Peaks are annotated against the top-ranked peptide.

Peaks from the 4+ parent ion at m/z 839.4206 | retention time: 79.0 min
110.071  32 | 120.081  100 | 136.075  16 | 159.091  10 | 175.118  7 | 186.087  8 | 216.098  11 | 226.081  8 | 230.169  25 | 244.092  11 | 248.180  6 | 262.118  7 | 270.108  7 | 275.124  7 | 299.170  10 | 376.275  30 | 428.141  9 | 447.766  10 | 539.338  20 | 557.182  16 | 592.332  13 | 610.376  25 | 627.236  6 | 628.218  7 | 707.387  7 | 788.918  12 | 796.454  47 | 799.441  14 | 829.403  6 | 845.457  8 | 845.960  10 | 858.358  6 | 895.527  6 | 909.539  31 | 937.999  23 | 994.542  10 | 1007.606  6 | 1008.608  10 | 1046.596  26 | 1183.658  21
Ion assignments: y1 = 376.28, y2 = 539.34, y3 = 610.38, y4 = 796.45, y5 = 909.54, y6 = 1046.60, y7 = 1183.66, y7 2+ = 592.33, y9 2+ = 707.39, y10 2+ = 788.92, y11 2+ = 845.46, y13 2+ = 938.00, y14 2+ = 994.54, b2 = 244.09, b9 = 858.36, b2-H2O = 226.08, b4-NH3 = 428.14, b5-NH3 = 557.18, b6-H2O = 627.24, b6-NH3 = 628.22, a2 = 216.10, internal-GQ = 186.09, internal-GGF = 262.12, internal-HH = 275.12, internal-QIG = 299.17, immonium H = 110.07, immonium F = 120.08, immonium Y = 136.08, immonium W = 159.09, whole tag = 230.17, y11 2+ isotope = 845.96
ID: QDSNEAVGGFFSQIGQLYMVHHLWAYK[+229.1629]
Certainty: 0.99
Calculated monoisotopic mass: 3353.6495 Da
Intensity explained: 89%
Backbone bonds with an ion: 14 of 26
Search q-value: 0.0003
Protein's organism: Mus musculus
Measured neutral mass: 3353.653 Da
Stretches of unproven order: Q1-D2, S3-G9, F10-Q13, G15-Q16, M19-V20

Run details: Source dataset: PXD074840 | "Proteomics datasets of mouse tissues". Material from Mus musculus was analysed. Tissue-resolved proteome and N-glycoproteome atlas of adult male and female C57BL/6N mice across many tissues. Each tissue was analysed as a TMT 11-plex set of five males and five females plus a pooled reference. Sample details: strain: C57BL/6N; sex: male and female mixed in TMT set. Protein digestion was performed with trypsin. The instrument was Orbitrap Exploris 240, and the fragmentation method was HCD.